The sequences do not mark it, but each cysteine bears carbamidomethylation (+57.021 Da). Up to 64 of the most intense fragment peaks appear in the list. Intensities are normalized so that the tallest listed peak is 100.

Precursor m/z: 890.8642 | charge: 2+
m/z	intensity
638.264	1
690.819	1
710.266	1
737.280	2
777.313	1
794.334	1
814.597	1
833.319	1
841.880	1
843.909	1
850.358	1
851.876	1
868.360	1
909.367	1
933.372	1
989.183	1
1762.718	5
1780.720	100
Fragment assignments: 777.31: y11++ | 850.36: b6+ | 833.32: b6-NH3+ | 841.88: precursor-H3PO4++ | 1780.72: precursor+
Top candidate: VQEY[+79.9663]HIMSSCYQR
Posterior probability: 0.60
Competing matches: n/a

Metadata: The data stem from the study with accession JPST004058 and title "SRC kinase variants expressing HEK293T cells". The analysed material came from Homo sapiens. The sample: strain: HEK293T; material: cell lysate; extract: TiO2 phosphopeptide enrichment. Digestion was done with trypsin.